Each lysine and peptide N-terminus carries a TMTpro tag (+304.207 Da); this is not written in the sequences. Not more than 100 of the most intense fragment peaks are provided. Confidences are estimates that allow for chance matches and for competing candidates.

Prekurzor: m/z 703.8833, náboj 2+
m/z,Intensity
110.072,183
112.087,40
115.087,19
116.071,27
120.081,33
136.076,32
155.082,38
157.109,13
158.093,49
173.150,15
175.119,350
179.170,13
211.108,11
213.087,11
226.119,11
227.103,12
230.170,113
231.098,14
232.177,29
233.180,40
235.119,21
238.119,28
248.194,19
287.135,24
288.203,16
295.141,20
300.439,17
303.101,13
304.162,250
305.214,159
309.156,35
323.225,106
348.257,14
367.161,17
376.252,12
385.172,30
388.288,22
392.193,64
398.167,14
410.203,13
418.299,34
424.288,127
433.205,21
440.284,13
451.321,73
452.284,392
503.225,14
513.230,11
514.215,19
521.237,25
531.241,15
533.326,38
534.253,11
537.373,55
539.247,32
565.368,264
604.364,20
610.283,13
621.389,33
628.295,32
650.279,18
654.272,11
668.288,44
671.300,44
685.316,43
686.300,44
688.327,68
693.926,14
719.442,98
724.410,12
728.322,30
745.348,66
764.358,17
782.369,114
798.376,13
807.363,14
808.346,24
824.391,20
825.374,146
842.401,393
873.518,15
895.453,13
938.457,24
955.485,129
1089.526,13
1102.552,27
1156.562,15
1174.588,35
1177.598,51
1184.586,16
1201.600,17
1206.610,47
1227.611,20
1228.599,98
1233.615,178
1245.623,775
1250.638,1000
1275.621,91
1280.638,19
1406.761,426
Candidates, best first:
- FLPGPGTEER (99%)
PTMs: only the fixed ones | Calculated mass: 1405.7526 Da | Explained intensity: 45% | Backbone bonds with an ion: 8 of 9 | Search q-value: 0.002 | Protein: Thiamine-triphosphatase (THTPA, Q9BU02) | Location: 12-21 | Observed mass: 1405.752 Da
Fragment matches:
* 175.119 = y1+
* 304.162 = y2+
* 433.205 = y3+
* 534.253 = y4+
* 688.327 = y6+
* 745.348 = y7+
* 842.401 = y8+
* 955.485 = y9+
* 452.284 = b1+
* 565.368 = b2+
* 719.442 = b4+
* 873.518 = b6+
* 157.109 = y1-H2O+
* 158.093 = y1-NH3+
* 287.135 = y2-NH3+
* 671.300 = y6-NH3+
* 728.322 = y7-NH3+
* 824.391 = y8-H2O+
* 825.374 = y8-NH3+
* 938.457 = y9-NH3+
* 424.288 = a1+
* 537.373 = a2+
* 1406.761 = p+
* 309.156 = int PGPG
* 385.172 = int PGTE
* 410.203 = int PGPGT
* 514.215 = int PGTEE
* 539.247 = int PGPGTE
* 112.087 = immonium R-NH3
* 120.081 = immonium F
* 305.214 = intact tag

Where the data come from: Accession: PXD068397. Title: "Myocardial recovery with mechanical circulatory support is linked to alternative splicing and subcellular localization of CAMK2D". Taxon: Homo sapiens. The study seeks molecular signatures of myocardial recovery (reverse remodeling) after left ventricular assist device support in heart failure. Paired pre- and post-LVAD myocardial samples from responders and non-responders, plus non-failing control hearts, were profiled by RNA-seq and TMT proteomics and phosphoproteomics, with follow-up in rodent cardiomyocytes and engineered heart tissues. enzyme=trypsin. The mass spectrometer used for acquisition was Q Exactive HF-X. Multiply charged fragments may be listed at their singly charged m/z, since the data were charge-deconvoluted.